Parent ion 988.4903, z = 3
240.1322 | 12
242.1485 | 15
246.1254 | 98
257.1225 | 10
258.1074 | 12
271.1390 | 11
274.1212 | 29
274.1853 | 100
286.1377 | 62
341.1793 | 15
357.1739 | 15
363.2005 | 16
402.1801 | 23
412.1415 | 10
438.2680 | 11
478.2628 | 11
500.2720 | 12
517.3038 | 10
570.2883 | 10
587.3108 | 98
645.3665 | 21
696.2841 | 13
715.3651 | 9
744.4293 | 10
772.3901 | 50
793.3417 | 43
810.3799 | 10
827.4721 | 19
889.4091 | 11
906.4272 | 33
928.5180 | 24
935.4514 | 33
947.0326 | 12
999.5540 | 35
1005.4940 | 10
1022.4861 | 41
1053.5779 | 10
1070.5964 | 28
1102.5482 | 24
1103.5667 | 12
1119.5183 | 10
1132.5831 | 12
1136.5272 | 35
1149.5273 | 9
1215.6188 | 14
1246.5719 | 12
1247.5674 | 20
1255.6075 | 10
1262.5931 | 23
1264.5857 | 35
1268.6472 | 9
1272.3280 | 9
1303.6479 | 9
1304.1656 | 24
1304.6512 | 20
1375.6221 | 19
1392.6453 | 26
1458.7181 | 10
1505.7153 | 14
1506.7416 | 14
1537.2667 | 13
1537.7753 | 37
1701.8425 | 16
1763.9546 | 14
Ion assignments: {"y2": 274.1853, "y5": 587.3108, "y6": 715.3651, "y7": 772.3901, "y8": 935.4514, "y9": 1022.4861, "y10": 1136.5272, "y11": 1264.5857, "y12": 1392.6453, "y13": 1505.7153, "y15": 1701.8425, "y23++": 1255.6075, "b3": 286.1377, "b4": 357.1739, "b13": 1262.5931, "b15": 1458.7181, "y5-NH3": 570.2883, "y11-H2O": 1246.5719, "y11-NH3": 1247.5674, "y12-NH3": 1375.6221, "internal-IQ": 242.1485, "internal-QQ": 257.1225, "internal-APPP": 363.2005, "internal-PVIQ": 438.2680}
Proposed peptide: AVDAPPPASNNDLPVIQQNSYGQPTDVR (confident, 99%)
Modified residues: none; Explained intensity: 48%; Cleavages seen: 14 of 27; Protein: Uncharacterized protein (PTTT1_LOCUS2412, A0A8J9RY79); Taxon: Phaeodactylum tricornutum; Neutral mass: 2962.449 Da

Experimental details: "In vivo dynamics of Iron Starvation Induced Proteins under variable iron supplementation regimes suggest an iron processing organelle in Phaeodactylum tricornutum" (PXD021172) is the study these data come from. Sample: Phaeodactylum tricornutum. Recorded for this sample: material: cells. Protein cleavage by trypsin. Measurements were performed with Q Exactive Plus as the instrument.